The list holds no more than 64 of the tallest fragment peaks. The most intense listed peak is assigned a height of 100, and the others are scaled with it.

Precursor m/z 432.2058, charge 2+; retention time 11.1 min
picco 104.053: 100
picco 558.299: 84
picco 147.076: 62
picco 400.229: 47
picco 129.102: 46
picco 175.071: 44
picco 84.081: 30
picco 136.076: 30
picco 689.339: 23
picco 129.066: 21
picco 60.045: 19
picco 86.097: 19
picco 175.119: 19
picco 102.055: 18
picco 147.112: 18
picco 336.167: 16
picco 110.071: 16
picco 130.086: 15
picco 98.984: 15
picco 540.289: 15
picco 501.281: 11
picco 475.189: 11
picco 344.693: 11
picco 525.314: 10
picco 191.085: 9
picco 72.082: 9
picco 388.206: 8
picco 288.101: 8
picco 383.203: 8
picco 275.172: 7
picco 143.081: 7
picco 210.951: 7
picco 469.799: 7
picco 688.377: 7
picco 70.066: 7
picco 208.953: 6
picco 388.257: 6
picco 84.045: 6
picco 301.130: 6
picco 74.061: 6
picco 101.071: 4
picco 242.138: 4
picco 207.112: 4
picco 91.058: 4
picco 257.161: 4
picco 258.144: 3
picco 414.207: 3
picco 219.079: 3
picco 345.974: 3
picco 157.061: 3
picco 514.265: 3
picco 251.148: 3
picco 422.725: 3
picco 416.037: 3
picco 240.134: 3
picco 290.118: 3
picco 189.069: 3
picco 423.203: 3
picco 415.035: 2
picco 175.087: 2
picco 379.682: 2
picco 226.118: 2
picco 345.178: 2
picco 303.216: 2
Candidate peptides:
1) SSMGTPQR, confident
Calculated mass: 862.3967 Da; Precursor mass error: +0.4 ppm; Share of listed intensity explained: 58%; Bond coverage: 5 of 7; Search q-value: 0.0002; Species: Nasonia vitripennis; Residues the ladder does not order: P6-Q7
Peak annotations:
picco 104.053: 100 <M immonium>
picco 558.299: 84 <y5>
picco 147.076: 62 <a2>
picco 400.229: 47 <y3>
picco 129.102: 46 <?>
picco 175.071: 44 <b2>
picco 84.081: 30 <?>
picco 136.076: 30 <?>
picco 689.339: 23 <y6>
picco 129.066: 21 <?>
picco 60.045: 19 <a1>
picco 86.097: 19 <?>
picco 175.119: 19 <y1>
picco 102.055: 18 <?>
picco 147.112: 18 <?>
picco 336.167: 16 <y6-H2O++>
picco 110.071: 16 <?>
picco 130.086: 15 <?>
picco 98.984: 15 <?>
picco 540.289: 15 <y5-H2O>
picco 501.281: 11 <y4>
picco 475.189: 11 <?>
picco 344.693: 11 <?>
picco 525.314: 10 <?>
picco 191.085: 9 <int(SM-CO)>
picco 72.082: 9 <?>
picco 388.206: 8 <?>
picco 288.101: 8 <b3-H2O>
picco 383.203: 8 <y3-NH3>
picco 275.172: 7 <?>
picco 143.081: 7 <?>
picco 210.951: 7 <?>
picco 469.799: 7 <?>
picco 688.377: 7 <?>
picco 70.066: 7 <P immonium>
picco 208.953: 6 <?>
picco 388.257: 6 <?>
picco 84.045: 6 <Q-NH3 immonium>
picco 301.130: 6 <?>
picco 74.061: 6 <T immonium>
picco 101.071: 4 <Q immonium>
picco 242.138: 4 <y4-H2O++>
picco 207.112: 4 <?>
picco 91.058: 4 <?>
picco 257.161: 4 <?>
picco 258.144: 3 <?>
picco 414.207: 3 <?>
picco 219.079: 3 <int(SM)>
picco 345.974: 3 <?>
picco 157.061: 3 <b2-H2O>
picco 514.265: 3 <?>
picco 251.148: 3 <?>
picco 422.725: 3 <?>
picco 416.037: 3 <?>
picco 240.134: 3 <?>
picco 290.118: 3 <int(MGT)>
picco 189.069: 3 <int(MG)>
picco 423.203: 3 <parent-H2O++>
picco 415.035: 2 <?>
picco 175.087: 2 <?>
picco 379.682: 2 <y7-H2O++>
picco 226.118: 2 <int(PQ)>
picco 345.178: 2 <?>
picco 303.216: 2 <?>
Likely co-fragmented peptide: SSYHIQK, charge 2, m/z 431.72; its peaks: y1 = 147.112, y2 = 275.172, y3 = 388.257, b4 = 475.189, y4 = 525.314, y5 = 688.377

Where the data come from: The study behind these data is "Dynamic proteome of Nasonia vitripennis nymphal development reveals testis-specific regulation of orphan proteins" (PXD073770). Material from Nasonia vitripennis was analysed. Digest: trypsin. The experiment used Q Exactive HF as its mass spectrometer.